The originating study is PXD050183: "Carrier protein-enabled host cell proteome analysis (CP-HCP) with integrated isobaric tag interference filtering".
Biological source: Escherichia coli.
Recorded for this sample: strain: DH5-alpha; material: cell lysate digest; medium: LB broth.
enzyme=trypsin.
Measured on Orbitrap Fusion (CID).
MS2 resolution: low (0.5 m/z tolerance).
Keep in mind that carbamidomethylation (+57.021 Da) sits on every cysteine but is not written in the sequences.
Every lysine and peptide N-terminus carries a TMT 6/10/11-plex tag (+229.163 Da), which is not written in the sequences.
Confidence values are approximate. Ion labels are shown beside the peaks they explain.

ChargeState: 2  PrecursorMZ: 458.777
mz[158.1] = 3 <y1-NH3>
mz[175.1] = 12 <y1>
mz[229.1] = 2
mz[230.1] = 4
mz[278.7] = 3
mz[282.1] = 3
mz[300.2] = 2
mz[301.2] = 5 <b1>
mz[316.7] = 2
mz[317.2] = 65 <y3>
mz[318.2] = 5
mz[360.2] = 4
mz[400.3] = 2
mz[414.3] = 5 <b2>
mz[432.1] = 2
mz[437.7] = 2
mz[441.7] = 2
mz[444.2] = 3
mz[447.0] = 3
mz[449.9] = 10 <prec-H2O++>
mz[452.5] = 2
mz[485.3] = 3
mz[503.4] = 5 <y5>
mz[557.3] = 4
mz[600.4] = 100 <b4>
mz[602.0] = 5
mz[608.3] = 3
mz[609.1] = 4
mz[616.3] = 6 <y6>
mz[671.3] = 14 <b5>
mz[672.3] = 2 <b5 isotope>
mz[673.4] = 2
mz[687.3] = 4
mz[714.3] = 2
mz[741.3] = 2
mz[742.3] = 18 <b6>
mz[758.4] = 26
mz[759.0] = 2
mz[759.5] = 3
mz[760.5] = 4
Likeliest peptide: ALADAAR (confident)
Modifications: only the fixed ones
Elemental formula: C36[13C]4H70N11[15N]O12
Calculated mass: 915.5341 Da
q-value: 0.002
Protein match: Large ribosomal subunit protein uL18 (rplR, P0C020)
Residues: 105-111
Taxon: Escherichia coli
Neutral mass: 915.539 Da
Peptide ends: one end was not made by the enzyme